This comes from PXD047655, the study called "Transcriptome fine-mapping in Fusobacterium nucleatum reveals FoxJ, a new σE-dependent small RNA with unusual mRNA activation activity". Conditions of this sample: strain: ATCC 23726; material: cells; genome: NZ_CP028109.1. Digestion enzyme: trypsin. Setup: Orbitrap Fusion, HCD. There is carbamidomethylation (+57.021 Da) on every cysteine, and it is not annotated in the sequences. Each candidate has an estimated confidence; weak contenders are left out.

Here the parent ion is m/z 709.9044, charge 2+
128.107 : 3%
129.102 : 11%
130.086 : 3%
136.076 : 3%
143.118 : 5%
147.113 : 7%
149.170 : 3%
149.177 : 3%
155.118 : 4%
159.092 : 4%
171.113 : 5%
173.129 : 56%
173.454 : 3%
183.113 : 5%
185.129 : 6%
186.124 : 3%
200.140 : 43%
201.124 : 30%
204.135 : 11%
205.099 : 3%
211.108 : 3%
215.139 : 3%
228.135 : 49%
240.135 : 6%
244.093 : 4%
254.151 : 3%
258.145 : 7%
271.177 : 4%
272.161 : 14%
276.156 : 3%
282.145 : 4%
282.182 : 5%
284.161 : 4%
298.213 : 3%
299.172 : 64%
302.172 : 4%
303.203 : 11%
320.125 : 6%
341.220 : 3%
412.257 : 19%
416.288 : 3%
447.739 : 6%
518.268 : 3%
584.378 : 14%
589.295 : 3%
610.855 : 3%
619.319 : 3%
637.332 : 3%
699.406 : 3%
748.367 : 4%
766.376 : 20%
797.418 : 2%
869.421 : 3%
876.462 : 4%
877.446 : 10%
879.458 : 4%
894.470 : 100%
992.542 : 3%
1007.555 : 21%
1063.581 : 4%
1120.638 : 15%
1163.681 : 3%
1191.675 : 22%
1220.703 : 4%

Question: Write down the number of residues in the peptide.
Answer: 12 residues.

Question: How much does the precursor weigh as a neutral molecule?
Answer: M = (m/z − 1.00728) × 2 = 1417.794 Da.

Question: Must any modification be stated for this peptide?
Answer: No reportable modification.

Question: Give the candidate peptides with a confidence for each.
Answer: NIALIPYTRTEK
Est. probability: 99%

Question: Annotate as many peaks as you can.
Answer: 129.102 -> y1-H2O; 130.086 -> y1-NH3; 136.076 -> Y immonium; 147.113 -> y1; 185.129 -> int. IA; 200.140 -> a2; 211.108 -> b2-NH3; 228.135 -> b2; 258.145 -> y2-H2O; 271.177 -> a3; 276.156 -> y2; 282.145 -> b3-NH3; 298.213 -> int. IAL; 299.172 -> b3; 412.257 -> b4; 447.739 -> y7++; 619.319 -> int. PYTRT; 748.367 -> int. PYTRTE; 797.418 -> y6; 876.462 -> y7-H2O; 877.446 -> y7-NH3; 894.470 -> y7; 1007.555 -> y8; 1120.638 -> y9; 1191.675 -> y10

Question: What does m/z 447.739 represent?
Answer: That peak, m/z 447.739, is y7++: the last 7 residues (PYTRTEK), charge 2+.

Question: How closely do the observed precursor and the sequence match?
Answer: Calculated m/z 709.9037 implies an error of +0.9 ppm.